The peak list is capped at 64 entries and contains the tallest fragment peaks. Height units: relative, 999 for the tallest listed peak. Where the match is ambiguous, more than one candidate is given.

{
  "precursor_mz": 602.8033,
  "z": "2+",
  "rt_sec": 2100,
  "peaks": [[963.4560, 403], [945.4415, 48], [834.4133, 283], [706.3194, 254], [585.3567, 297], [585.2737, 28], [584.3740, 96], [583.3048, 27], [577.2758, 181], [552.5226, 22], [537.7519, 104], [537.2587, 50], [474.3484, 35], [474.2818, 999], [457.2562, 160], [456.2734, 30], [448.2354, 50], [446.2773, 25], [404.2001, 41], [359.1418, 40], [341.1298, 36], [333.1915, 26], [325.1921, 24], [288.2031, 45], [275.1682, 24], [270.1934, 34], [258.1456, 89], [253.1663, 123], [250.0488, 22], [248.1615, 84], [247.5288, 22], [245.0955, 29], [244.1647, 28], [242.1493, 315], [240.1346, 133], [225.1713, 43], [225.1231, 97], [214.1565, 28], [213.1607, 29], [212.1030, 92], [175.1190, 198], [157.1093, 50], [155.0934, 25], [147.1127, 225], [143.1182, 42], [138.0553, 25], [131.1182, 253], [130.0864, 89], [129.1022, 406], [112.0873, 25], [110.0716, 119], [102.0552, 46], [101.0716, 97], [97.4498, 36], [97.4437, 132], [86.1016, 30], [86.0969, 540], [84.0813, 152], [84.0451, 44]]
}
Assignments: 175.1190 (y1 +R) | 288.2031 (y2 +L) | 448.2354 (y3 +C(+57.02)) | 577.2758 (y4 +E) | 706.3194 (y5 +E) | 834.4133 (y6 +K) | 963.4560 (y7 +E) | 242.1493 (b2 +LQ) | 157.1093 (y1-H2O) | 270.1934 (y2-H2O) | 945.4415 (y7-H2O) | 537.2587 (y8-H2O++) | 537.7519 (y8-NH3++) | 225.1231 (b2-NH3) | 214.1565 (a2) | 84.0451 (imm. E-H2O) | 84.0813 (imm. K-NH3) | 86.0969 (imm. L/I) | 101.0716 (imm. Q) | 102.0552 (imm. E) | 112.0873 (imm. R-NH3)
Proposed sequence: LQEKEEC(+57.02)LR
Assignment confidence: 99%
Could also be: none
Modifications: carbamidomethylation on C7 | Bond coverage: 7 of 8 | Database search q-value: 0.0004 | From protein: Myosin phosphatase Rho-interacting protein (Mprip, Q5SWZ5) | Location: 1054-1062

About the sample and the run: The specimen is from Mus musculus. Experimental condition: material: whole brain lysate immunoprecipitate; treatment: anti-Gαo IP, GTPγS; dose: 100 µM nucleotide; extract: gel plug in-gel tryptic digest. Proteolytic enzyme: trypsin. Fragmentation: HCD; instrument: Q Exactive Plus.